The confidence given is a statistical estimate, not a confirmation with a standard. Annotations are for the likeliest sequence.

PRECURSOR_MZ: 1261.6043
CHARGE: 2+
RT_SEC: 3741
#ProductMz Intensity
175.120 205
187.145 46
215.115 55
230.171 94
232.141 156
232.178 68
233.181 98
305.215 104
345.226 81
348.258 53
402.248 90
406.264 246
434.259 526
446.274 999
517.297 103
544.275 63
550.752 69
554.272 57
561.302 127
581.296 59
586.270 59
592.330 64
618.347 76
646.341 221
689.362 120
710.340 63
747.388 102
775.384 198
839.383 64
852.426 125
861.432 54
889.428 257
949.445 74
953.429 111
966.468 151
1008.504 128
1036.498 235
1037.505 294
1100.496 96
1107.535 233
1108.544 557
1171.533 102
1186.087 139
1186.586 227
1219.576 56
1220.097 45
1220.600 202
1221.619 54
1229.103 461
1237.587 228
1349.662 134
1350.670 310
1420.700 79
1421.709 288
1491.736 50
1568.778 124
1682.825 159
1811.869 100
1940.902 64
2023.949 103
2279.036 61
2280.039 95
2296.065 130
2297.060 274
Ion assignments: y4+ (446.27), y10+ (1108.54), b1+ (434.26), precursor-CH4SO++ (1229.10), y12+ (1350.67), y9+ (1037.51), y13+ (1421.71), b5-CH4SO+ (889.43), a1+ (406.26), b6-CH4SO+ (1036.50), b7-CH4SO+ (1107.54), y11+ (1237.59), b3-CH4SO+ (646.34), y1+ (175.12), b4-CH4SO+ (775.38), y15+ (1682.83), y2+ (232.14), y8+ (966.47), b9-CH4SO+ (1349.66), y5+ (561.30), y7+ (852.43), y14+ (1568.78), y6+ (689.36), b5+ (953.43), cleaved tag (305.22), b2-CH4SO+ (517.30), y18-CH4SO+ (2023.95), b7+ (1171.53), y16+ (1811.87), b6+ (1100.50), y3+ (345.23), b10-CH4SO+ (1420.70), y8-NH3+ (949.45), y17+ (1940.90), b4+ (839.38), y5-NH3+ (544.28), b3+ (710.34), b2+ (581.30), y11-H2O+ (1219.58), y2-NH3+ (215.12), b11-CH4SO+ (1491.74)
Putative IDs:
  [TMTpro]-EM[Oxidation]EENFALEAANYQDTIGR isolated at M+1: probable, 90%
Intensity explained: 77%
Cleavages seen: 18 of 18
Neutral mass: 2521.194 Da (M+1 peak)
Order taken from the database: none

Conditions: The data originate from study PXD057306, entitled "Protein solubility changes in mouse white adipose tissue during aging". The biological source of the sample is Mus musculus. Digestion was done with trypsin. Mass spectrometer Q Exactive HF, fragmentation HCD.